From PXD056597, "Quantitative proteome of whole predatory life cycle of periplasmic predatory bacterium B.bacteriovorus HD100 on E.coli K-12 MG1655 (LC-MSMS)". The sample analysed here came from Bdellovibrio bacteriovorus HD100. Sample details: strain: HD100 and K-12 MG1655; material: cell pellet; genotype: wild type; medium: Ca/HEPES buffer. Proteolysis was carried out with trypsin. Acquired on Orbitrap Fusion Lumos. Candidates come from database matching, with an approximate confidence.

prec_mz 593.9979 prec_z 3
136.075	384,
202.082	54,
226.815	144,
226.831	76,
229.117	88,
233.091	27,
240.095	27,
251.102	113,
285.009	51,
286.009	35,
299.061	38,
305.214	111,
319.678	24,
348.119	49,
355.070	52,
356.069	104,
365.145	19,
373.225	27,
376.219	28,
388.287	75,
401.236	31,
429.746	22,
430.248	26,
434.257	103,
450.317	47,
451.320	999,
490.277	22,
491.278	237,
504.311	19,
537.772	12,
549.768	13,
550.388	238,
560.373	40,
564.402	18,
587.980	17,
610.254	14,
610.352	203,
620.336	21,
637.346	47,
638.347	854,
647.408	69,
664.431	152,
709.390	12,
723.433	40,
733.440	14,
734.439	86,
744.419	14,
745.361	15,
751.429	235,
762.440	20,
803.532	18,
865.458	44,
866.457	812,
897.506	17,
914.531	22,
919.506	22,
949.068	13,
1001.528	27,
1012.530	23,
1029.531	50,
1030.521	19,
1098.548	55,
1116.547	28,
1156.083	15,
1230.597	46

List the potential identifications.
(tmtpro)-EGFIDYSNVK(tmtpro), probability 99%

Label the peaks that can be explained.
y1 (451.32), y2 (550.39), y3 (664.43), y5 (914.53), b1 (434.26), b2 (491.28), b3 (638.35), b4 (751.43), b5 (866.46), b7 (1116.55), b8 (1230.60), y3-NH3 (647.41), y4-NH3 (734.44), y5-NH3 (897.51), y6-NH3 (1012.53), b3-H2O (620.34), b7-H2O (1098.55), a3 (610.35), a4 (723.43), int(SN) (202.08), int(ID) (229.12), int(YS-H2O) (233.09), int(YS) (251.10), int(YSN) (365.15), imm(Y) (136.08), tag ion (305.21)

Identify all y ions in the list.
y1, y2, y3 and y5.

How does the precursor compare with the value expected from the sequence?
Error +1.1 ppm vs. calculated m/z 593.9973.

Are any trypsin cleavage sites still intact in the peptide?
No site was missed.

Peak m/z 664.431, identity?
The signal at m/z 664.431 corresponds to y3, namely the last 3 residues (NVK), charge 1+.